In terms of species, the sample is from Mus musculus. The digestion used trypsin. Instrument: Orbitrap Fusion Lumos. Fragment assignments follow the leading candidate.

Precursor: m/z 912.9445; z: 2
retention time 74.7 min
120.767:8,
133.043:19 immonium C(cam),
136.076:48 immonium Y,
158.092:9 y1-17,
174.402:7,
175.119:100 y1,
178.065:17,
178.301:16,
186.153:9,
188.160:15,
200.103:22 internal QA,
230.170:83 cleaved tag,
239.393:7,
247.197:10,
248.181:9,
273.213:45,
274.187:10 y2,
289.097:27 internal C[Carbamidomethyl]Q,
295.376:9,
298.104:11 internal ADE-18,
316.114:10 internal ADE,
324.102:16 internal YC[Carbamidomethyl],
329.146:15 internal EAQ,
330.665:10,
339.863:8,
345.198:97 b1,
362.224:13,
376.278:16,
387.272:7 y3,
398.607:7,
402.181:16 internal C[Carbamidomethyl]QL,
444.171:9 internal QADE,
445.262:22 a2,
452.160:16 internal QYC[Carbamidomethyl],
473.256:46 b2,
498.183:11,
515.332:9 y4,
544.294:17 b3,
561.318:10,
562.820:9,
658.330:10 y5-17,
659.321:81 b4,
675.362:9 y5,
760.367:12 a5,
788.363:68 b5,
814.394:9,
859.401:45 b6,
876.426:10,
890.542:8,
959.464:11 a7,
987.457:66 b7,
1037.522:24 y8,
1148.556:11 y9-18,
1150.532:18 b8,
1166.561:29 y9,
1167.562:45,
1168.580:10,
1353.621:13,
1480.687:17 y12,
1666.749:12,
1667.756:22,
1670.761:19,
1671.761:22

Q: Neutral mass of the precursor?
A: With 1.00728 as the proton mass, (m/z − 1.00728) × 2 = 1823.874 Da.

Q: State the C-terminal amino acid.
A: It is arginine (R).

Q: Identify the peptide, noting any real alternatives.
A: [TMT6plex]-DQADEAQYC[Carbamidomethyl]QLVR
Conf.: 99%

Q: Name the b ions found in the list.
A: b1, b2, b3, b4, b5, b6, b7 and b8.

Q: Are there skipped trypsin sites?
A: None present.